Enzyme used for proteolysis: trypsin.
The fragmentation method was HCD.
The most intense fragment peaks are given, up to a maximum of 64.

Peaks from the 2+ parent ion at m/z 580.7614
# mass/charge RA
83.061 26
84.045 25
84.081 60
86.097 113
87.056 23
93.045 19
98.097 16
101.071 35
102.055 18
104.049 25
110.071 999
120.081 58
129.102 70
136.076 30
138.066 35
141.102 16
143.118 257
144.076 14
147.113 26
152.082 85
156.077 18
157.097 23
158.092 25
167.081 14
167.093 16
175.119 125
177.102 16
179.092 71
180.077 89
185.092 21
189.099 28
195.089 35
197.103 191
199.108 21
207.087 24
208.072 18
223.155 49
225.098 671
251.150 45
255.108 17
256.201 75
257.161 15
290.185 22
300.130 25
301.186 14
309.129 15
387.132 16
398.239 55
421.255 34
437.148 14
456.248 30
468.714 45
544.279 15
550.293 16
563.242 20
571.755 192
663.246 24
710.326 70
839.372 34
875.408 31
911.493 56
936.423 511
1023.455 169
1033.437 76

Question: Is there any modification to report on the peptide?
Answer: Yes, specifically carbamidomethylation on C5.

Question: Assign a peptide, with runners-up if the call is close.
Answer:
- HSPEC[Carbamidomethyl]EFVR | high, 99%

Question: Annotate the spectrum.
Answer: y1 +R = 175.119; y3 +FV = 421.255; y4 +E = 550.293; y5 +C[Carbamidomethyl] = 710.326; y6 +E = 839.372; y7 +P = 936.423; y7²⁺ = 468.714; y8 +S = 1023.455; b2 +HS = 225.098; y1-NH3 = 158.092; y2-NH3 = 257.161; b2-H2O = 207.087; a2 = 197.103; p-H2O²⁺ = 571.755; int. SP-CO = 157.097; int. SP-H2O = 167.081; int. SP = 185.092; int. PEC[Carbamidomethyl] = 387.132; int. C[Carbamidomethyl]EF = 437.148; int. PEC[Carbamidomethyl]EF = 663.246; immonium E-H2O = 84.045; immonium E = 102.055; immonium H = 110.071; immonium F = 120.081